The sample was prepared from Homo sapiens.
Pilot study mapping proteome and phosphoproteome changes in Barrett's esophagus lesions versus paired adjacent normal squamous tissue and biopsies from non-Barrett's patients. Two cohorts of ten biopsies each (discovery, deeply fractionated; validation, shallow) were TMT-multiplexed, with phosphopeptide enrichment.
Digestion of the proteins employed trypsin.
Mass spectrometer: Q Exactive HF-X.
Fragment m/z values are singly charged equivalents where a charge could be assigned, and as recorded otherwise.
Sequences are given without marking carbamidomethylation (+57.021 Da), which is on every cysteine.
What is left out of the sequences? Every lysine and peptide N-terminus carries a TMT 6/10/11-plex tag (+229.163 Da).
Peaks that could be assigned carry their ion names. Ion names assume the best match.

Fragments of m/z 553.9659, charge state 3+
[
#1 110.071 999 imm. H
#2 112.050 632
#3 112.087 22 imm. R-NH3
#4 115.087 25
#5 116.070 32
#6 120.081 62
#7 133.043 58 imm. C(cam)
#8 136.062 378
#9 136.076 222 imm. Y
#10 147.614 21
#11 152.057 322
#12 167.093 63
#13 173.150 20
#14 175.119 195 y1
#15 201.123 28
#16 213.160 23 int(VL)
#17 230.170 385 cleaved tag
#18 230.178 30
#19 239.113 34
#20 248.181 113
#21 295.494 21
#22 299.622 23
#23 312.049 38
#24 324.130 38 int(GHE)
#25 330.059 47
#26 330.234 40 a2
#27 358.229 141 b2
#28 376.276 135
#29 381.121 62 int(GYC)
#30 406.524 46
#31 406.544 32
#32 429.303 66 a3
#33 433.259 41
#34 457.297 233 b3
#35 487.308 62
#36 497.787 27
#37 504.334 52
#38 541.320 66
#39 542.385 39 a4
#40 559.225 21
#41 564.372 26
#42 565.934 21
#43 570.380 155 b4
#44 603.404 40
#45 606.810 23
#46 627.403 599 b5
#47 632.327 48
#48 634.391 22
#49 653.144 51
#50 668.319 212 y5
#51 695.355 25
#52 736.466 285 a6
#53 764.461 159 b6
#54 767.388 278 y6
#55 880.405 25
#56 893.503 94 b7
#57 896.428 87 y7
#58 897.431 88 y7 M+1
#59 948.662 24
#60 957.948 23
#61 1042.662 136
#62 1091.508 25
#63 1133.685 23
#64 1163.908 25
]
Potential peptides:
#1 GAVLGHEVGYCIR - confident, 99%
Mods: only the fixed ones
Calculated mass: 1658.8766 Da
Share of listed intensity explained: 61%
Observed mass: 1658.876 Da
Order not fixed by the main ion series: G1-A2, G9-I12